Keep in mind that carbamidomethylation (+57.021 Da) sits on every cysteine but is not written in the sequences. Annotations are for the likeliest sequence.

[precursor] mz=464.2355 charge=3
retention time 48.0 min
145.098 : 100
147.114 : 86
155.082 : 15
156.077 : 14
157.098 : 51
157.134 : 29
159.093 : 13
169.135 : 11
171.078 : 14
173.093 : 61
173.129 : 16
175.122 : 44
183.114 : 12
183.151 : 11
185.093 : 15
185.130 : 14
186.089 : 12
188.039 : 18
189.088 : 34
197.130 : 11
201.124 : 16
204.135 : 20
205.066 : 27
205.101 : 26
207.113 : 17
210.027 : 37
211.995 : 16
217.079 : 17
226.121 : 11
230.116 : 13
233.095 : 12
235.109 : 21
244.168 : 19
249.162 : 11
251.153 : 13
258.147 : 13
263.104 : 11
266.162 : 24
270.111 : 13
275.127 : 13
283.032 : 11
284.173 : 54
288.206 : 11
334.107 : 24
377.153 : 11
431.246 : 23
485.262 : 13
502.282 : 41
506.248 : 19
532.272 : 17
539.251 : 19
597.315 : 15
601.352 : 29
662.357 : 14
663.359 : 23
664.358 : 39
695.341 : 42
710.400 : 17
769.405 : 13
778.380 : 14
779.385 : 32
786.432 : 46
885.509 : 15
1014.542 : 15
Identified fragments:
a2 145.098
y1 147.114
b2-18 155.082
b2 173.093
b3 230.116
y2-18 266.162
y2 284.173
int. GM(+15.99)E 334.107
b4 377.153
y3 431.246
y4-17 485.262
y4 502.282
y5 601.352
y7-17 769.405
y7 786.432
y8 885.509
y9 1014.542
Putative peptide: TAGM(+15.99)EVGQVAFHK (0.99)
Mods: oxidation on M4
Elemental formula: C60H95N17O19S
Precursor mass error: +9.8 ppm
Bonds covered: 10 of 12
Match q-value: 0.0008
Protein: Coiled-coil domain-containing protein 25 (692794, Q2F6C5)
Organism: Bombyx mori
Stretches of unproven order: T1-A2, G7-Q8

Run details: Source species: Bombyx mori. Experimental condition: material: whole animal; time: egg, freshly laid (white); stage: egg. The digestion used trypsin. The mass spectrometer used was Orbitrap Exploris 480, with HCD as the fragmentation method.